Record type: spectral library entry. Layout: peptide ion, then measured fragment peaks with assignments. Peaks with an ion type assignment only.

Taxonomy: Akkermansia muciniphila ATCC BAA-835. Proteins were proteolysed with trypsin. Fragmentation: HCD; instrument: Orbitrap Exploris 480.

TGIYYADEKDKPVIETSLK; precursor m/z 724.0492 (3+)
129.10 25 y1-H2O
136.08 21 Imm-Y
159.08 25 b2
187.07 11 internal AD
201.12 17 internal SL
272.16 35 b3
299.14 10 internal YY-CO
327.13 9 internal YY
443.77 12 y8²⁺
448.28 12 y4
577.32 8 y5
633.67 9 y16³⁺
690.40 14 y6
693.90 12 y12²⁺
751.41 13 y13²⁺
786.93 42 y14²⁺
868.46 66 y15²⁺
886.53 34 y8
941.49 9 y16-NH3²⁺
949.99 100 y16²⁺
1035.05 9 y18²⁺
1129.65 11 y10
Confidence: very strong, 99%